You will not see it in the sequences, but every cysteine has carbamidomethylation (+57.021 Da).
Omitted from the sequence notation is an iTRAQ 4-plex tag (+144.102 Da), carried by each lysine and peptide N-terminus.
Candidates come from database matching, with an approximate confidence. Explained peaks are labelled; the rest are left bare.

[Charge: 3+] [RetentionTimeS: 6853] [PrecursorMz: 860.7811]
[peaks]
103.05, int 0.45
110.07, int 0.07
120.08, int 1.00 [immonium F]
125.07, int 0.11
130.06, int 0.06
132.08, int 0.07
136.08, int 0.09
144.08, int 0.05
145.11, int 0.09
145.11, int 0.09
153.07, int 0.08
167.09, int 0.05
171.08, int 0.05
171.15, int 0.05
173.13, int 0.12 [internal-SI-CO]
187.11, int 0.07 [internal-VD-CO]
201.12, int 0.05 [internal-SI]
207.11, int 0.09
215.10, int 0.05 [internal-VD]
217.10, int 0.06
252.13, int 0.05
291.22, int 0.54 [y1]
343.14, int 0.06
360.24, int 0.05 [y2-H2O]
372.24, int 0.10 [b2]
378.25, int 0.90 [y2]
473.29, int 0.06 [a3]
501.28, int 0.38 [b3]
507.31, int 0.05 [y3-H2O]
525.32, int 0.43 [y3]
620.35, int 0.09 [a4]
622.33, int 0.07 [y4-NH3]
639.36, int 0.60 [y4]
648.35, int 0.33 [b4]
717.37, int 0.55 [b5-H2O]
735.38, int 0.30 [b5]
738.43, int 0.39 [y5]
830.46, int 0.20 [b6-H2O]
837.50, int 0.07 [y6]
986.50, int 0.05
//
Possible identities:
1) INEFSISSFCTVVDVVNFSK | 99%
PTMs: only the fixed ones; Calculated mass: 2579.3185 Da; Mass error: +1.1 ppm; Intensity explained: 80%; Bond coverage: 10 of 19; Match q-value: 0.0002; Protein match: Fibromodulin (FMOD, Q06828); Residues the ladder does not order: I1-N2, I6-D14

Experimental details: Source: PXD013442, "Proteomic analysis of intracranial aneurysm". The specimen is from Homo sapiens. Digestion enzyme: trypsin. Recorded with HCD fragmentation (instrument: LTQ Orbitrap).